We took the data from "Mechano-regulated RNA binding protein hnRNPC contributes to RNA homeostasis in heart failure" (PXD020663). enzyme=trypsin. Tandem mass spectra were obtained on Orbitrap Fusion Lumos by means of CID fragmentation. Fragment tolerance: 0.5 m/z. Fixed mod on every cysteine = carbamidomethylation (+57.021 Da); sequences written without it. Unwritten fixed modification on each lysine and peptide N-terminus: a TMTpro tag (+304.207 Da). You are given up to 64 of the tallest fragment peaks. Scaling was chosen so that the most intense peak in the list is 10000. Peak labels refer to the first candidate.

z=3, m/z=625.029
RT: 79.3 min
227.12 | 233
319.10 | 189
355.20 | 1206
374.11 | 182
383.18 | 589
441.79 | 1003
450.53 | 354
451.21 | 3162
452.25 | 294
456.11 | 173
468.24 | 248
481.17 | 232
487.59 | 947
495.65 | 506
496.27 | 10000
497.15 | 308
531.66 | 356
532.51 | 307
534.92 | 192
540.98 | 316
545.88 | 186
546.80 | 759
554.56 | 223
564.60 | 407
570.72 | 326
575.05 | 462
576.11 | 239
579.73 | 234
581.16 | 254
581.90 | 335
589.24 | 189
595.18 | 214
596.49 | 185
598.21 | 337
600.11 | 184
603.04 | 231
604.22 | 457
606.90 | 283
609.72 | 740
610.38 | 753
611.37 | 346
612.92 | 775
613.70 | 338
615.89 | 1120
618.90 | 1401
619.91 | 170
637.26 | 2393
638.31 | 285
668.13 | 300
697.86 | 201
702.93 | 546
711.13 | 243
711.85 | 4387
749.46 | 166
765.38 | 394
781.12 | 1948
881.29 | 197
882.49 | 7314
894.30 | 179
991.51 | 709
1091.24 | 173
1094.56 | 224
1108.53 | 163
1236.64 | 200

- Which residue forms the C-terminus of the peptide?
  K, lysine.

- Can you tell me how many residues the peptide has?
  10 amino acid residues.

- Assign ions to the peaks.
  y5^2 at 496.27 | b5 at 882.49 | b9^2 at 711.85 | y1 at 451.21 | y2 at 637.26 | b5^2 at 441.79 | y5-NH3^2 or y5-H2O^2 at 487.59 | y6^2 at 546.80 | b8-H2O^2 at 609.72 | y5 at 991.51 | y3^2 at 383.18 | y3 at 765.38 | y1 iso1 at 452.25 | y2 iso1 at 638.31 | b2 at 581.16 | b1 at 468.24 | b6-H2O^2 at 481.17 | b8 at 1236.64 | b7 at 1108.53

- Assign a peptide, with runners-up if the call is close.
    YLSLTPEQWK | 0.99

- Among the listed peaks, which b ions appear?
  b1, b2, b5, b7, b8 and b9.